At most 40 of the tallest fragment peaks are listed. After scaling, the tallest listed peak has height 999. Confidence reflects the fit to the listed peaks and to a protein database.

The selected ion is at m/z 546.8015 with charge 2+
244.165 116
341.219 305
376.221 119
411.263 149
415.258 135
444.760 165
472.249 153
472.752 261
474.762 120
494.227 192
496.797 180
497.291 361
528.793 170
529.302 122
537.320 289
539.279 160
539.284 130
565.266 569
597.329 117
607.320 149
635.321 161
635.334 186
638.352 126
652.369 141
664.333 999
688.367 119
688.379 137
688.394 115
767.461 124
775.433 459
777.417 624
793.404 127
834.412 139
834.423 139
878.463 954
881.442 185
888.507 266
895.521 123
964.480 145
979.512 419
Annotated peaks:
b4-18: 411.263
internal TTLV: 415.258
y4: 494.227
y5: 565.266
y6: 664.333
y7: 777.417
y8: 878.463
y9: 979.512
Top hit: ITTLVAMDTK [0.99]
Theoretical neutral mass: 1091.5896 Da
Intensity explained: 42%
Bonds covered: 6 of 9
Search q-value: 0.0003
Precursor neutral mass: 1091.588 Da
Order taken from the database: M7-K10

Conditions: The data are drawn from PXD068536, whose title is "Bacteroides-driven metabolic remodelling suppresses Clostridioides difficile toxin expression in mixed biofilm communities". Sample source (organism): Phocaeicola dorei CL02T00C15. The study asks how Bacteroides species change Clostridioides difficile toxin expression in mixed biofilms. Proteomics compares Phocaeicola (Bacteroides) dorei biofilms grown alone with biofilms co-cultured with C. difficile, three biological replicates each. Conditions of this sample: strain: CL02T00C15; medium: SAB+ broth. enzyme=trypsin. The experiment used timsTOF Pro as its mass spectrometer.